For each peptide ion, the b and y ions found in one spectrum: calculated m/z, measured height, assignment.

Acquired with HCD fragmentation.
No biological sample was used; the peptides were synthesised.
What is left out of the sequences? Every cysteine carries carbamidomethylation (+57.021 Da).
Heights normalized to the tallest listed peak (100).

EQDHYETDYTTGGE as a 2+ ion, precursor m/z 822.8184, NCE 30
148.06 100.0 y1;
205.08 83.0 y2;
262.10 65.0 y3;
363.15 71.0 y4;
452.18 4.0 b7^2;
464.20 12.0 y5;
509.69 4.0 b8^2;
510.19 10.0 b4;
591.22 6.0 b9^2;
641.75 6.0 b10^2;
673.26 11.0 b5;
692.27 8.0 b11^2;
720.78 4.0 b12^2;
802.30 15.0 b6;
903.35 43.0 b7;
1018.37 28.0 b8;
1181.44 17.0 b9;
1282.49 51.0 b10;
1383.53 20.0 b11;
1440.56 7.0 b12;
1497.58 4.0 b13

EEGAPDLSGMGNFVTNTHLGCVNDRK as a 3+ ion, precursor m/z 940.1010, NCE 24
259.09 4.8 b2;
303.21 4.8 y2;
316.11 11.3 b3;
387.15 11.3 b4;
657.32 1.6 y11^2;
707.85 4.8 y12^2;
712.31 4.8 b7;
830.91 3.2 y14^2;
848.40 6.5 y7;
887.94 3.2 y15^2;
916.45 16.1 y16^2;
961.49 3.2 y8;
981.97 4.8 y17^2;
1010.48 30.6 y18^2;
1053.99 40.3 y19^2;
1098.55 1.6 y9;
1110.54 16.1 y20^2;
1168.05 8.1 y21^2;
1216.58 100.0 y22^2;
1280.61 8.1 y24^2;
1414.69 1.6 y12

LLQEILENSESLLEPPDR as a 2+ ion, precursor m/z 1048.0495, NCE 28
175.12 3.0 y1;
227.18 2.0 b2;
355.23 3.0 b3;
387.20 2.0 y3;
484.25 100.0 y4;
597.36 9.0 b5;
613.29 12.0 y5;
710.44 4.0 b6;
726.38 7.0 y6;
839.49 6.0 b7;
926.49 6.0 y8;
953.53 2.0 b8;
1040.56 2.0 b9;
1055.54 3.0 y9;
1142.57 5.0 y10;
1169.60 2.0 b10;
1256.64 9.0 b11;
1369.72 2.0 b12;
1385.65 7.0 y12;
1482.81 2.0 b13;
1498.74 7.0 y13;
1611.85 2.0 b14

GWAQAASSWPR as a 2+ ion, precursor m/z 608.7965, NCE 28
175.12 15.0 y1;
244.11 78.0 b2;
272.17 40.0 y2;
315.15 28.0 b3;
443.20 10.0 b4;
451.73 5.0 y8^2;
458.25 14.0 y3;
487.25 5.0 y9^2;
514.24 12.0 b5;
545.28 17.0 y4;
585.28 4.0 b6;
632.32 46.0 y5;
672.31 5.0 b7;
703.35 85.0 y6;
774.39 100.0 y7;
902.45 49.0 y8;
973.48 66.0 y9

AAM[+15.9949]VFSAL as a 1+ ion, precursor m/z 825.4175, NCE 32
143.08 2.0 b2;
203.14 3.0 y2;
290.12 100.0 b3;
389.19 34.0 b4;
437.24 2.0 y4;
536.25 11.0 b5;
623.29 5.0 b6;
694.32 2.0 b7

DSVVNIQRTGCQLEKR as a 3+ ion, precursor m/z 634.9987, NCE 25
203.07 13.6 b2;
302.13 27.3 b3;
303.21 9.1 y2;
401.20 13.6 b4;
574.30 9.1 y9^2;
628.33 4.5 b6;
638.33 36.4 y10^2;
694.88 22.7 y11^2;
751.90 100.0 y12^2;
801.43 90.9 y13^2;
850.96 13.6 y14^2